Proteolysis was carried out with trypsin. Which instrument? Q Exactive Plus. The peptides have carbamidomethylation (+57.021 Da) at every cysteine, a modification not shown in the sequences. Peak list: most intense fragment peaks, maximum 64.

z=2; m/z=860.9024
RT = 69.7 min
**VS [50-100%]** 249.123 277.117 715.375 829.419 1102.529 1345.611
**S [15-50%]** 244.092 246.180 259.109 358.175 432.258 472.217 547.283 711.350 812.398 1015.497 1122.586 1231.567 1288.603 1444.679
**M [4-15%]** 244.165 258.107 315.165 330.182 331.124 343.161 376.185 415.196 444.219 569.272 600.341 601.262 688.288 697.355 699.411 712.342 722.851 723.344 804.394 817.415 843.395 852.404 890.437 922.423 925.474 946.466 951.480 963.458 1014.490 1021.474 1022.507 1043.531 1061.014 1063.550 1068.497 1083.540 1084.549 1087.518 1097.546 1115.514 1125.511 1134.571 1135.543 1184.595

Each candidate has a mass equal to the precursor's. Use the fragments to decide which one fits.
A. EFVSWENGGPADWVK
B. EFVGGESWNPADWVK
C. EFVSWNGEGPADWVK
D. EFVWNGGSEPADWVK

The answer is B, EFVGGESWNPADWVK.

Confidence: 99%
Peak identities: 244.092 (int(GGE)), 246.180 (y2), 249.123 (a2), 259.109 (b2-H2O), 277.117 (b2), 331.124 (int(GGES)), 343.161 (int(VGGE)), 358.175 (b3-H2O), 376.185 (b3), 415.196 (b4-H2O), 432.258 (y3), 472.217 (b5-H2O), 547.283 (y4), 569.272 (int(PADWV)), 601.262 (b6-H2O), 688.288 (b7-H2O), 715.375 (y6), 722.851 (y13 2+), 812.398 (y7-NH3), 829.419 (y7), 1015.497 (y8), 1102.529 (y9), 1231.567 (y10), 1288.603 (y11), 1345.611 (y12), 1444.679 (y13)